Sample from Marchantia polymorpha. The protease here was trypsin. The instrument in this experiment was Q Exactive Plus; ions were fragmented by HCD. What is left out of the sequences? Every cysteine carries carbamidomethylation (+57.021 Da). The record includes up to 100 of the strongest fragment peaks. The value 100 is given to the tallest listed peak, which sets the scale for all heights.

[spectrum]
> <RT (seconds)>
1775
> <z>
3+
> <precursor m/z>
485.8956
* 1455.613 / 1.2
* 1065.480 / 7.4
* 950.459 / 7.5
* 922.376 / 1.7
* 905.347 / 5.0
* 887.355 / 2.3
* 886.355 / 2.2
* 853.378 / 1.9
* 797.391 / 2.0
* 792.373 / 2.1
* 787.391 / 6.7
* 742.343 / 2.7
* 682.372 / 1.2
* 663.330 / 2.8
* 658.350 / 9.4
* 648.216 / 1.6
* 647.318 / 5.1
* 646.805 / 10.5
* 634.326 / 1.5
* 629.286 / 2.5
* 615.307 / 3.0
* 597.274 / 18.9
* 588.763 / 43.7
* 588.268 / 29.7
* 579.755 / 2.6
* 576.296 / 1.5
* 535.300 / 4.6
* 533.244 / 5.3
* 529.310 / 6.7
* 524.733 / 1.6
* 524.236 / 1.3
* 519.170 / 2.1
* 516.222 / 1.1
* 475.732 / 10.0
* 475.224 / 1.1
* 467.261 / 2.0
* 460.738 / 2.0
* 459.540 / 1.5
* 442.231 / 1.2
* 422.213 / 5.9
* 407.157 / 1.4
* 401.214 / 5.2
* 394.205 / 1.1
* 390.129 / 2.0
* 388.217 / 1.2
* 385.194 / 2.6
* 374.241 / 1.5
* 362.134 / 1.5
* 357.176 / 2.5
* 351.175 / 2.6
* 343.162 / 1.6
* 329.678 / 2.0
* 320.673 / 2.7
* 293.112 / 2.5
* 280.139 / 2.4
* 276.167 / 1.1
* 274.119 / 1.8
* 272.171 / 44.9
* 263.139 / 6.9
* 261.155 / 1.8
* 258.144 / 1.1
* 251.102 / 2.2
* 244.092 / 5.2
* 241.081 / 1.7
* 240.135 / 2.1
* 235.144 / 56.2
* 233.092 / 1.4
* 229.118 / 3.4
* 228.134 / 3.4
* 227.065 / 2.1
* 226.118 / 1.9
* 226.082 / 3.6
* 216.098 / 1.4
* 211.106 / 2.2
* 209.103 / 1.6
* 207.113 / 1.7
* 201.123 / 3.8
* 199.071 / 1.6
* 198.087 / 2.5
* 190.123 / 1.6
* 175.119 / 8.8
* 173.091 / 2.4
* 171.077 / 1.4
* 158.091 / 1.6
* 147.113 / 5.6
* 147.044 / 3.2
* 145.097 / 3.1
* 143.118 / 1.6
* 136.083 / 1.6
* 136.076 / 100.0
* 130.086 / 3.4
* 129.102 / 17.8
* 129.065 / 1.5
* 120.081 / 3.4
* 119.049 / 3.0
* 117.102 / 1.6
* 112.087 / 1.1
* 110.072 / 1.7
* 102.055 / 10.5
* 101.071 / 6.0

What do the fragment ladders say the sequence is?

Given a precursor m/z of 485.8956 and a charge of 3+, the neutral mass equals 1454.665 Da.

y series from the C-terminal end, starting value H2O + H+ (19.018):
y1 175.119: +156.101 = R
y2 272.171: +97.052 = P
y3 401.214: +129.043 = E
y4 529.310: +128.096 = K
y5 658.350: +129.040 = E
y6 787.391: +129.041 = E
y7 950.459: +163.068 = Y
y8 1065.480: +115.021 = D
Taking the last y ion from MH+ leaves 390.19 = residues left unassigned

Partial sequence: [390.19]DYEEKEPR.

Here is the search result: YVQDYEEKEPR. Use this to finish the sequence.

The gap of 390.19 is YVQ, calculated 390.190.
Total: 1454.668 Da calculated, 1454.665 Da from the precursor.

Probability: 0.99
Fragment annotation: Imm-Q = 101.071, Imm-E = 102.055, Imm-R-NH3 = 112.087, Imm-Y = 136.076, y_1-NH3 = 158.091, y_1 = 175.119, QD-CO internal = 216.098, VQ internal = 228.134, a_2 = 235.144, EK-H2O internal = 240.135, QD internal = 244.092, EK internal = 258.144, b_2 = 263.139, y_2 = 272.171, YE internal = 293.112, y_5-H2O^2 = 320.673, y_5^2 = 329.678, VQD internal = 343.162, y_6-H2O^2 = 385.194, y_6^2 = 394.205, y_3 = 401.214, QDY internal = 407.157, y_7^2 = 475.732, y_8-H2O^2 = 524.236, y_8-NH3^2 = 524.733, y_4 = 529.310, y_8^2 = 533.244, y_9-H2O^2 = 588.268, y_9-NH3^2 = 588.763, y_9^2 = 597.274, y_10^2 = 646.805, y_5 = 658.350, y_6 = 787.391, y_7 = 950.459, y_8 = 1065.480